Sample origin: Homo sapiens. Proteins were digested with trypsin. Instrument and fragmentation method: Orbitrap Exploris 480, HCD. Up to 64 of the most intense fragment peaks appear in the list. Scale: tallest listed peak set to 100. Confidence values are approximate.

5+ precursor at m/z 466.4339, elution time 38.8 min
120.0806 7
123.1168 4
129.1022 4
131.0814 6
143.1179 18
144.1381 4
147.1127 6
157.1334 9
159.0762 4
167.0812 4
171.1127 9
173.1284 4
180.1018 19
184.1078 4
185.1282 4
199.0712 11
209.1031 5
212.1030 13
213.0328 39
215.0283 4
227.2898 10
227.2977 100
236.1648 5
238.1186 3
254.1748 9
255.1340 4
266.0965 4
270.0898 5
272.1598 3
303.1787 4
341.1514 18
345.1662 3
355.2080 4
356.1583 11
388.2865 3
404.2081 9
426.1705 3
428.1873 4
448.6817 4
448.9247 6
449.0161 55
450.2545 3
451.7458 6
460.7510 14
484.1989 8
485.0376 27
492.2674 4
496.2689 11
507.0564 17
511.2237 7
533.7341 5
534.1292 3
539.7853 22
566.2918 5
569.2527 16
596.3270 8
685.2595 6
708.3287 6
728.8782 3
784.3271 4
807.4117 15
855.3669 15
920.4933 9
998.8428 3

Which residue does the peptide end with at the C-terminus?
That is lysine (K).

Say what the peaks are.
147.1127 y1
355.2080 y3
492.2674 y4
303.1787 y5++
807.4117 y7
404.2081 y7++
920.4933 y8
460.7510 y8++
496.2689 y9++
539.7853 y10++
596.3270 y11++
171.1127 b2
708.3287 b7
855.3669 b8
428.1873 b8++
533.7341 b10++
569.2527 b11++
129.1022 y1-H2O
451.7458 y8-H2O++
728.8782 y14-NH3++
143.1179 a2
272.1598 int. ALS

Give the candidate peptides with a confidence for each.
AVAHVDDM[+15.9949]PNALSALSDLHAHK, 0.99

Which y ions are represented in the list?
y1, y3, y4, y5, y7, y8, y9, y10 and y11.